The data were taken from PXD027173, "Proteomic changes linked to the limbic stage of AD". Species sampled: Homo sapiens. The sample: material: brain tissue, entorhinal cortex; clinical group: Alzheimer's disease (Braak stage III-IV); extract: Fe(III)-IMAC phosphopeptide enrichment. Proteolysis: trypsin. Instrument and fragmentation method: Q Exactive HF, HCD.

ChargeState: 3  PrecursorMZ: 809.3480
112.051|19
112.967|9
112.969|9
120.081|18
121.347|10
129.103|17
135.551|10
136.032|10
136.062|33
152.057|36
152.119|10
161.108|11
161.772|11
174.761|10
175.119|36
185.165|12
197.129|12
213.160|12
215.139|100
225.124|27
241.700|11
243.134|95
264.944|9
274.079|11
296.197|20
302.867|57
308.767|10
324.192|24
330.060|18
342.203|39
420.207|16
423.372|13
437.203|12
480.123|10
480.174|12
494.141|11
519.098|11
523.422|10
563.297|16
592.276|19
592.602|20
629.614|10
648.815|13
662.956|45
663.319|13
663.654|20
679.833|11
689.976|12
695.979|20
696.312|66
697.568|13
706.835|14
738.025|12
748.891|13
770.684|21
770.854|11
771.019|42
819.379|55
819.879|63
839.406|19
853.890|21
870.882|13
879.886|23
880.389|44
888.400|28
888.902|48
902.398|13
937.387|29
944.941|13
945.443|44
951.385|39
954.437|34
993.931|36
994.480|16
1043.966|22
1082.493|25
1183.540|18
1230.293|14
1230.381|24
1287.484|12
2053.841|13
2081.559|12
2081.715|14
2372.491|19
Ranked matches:
1. ELVLS[Phospho]S[Phospho]PEDLTQDFEEMKR, 0.99
PTMs: phosphorylation on S5 and phosphorylation on S6; Error: +2.5 ppm; Matched intensity: 38%; Backbone bonds with an ion: 11 of 18; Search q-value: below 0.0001; Taxon: Homo sapiens; Order not fixed by the main ion series: E1-L2, L4-S6, E8-D9, F14-E15, E16-K18
Peak assignments: 215.139 is a2+, 243.134 is b2+, 819.879 is y13++ isotope, 819.379 is y13++, 342.203 is b3+, 175.119 is y1+, 993.931 is y16-H3PO4++, 954.437 is y7+, 937.387 is y15-H3PO4++, 225.124 is b2-H2O+, 1082.493 is y8+, 324.192 is b3-H2O+, 853.890 is y14-H3PO4++, 839.406 is y6+, 592.276 is y9++, 120.081 is imm. F, 1183.540 is y9+, 563.297 is y4+, 420.207 is y6++, 648.815 is y10++, 770.854 is y12++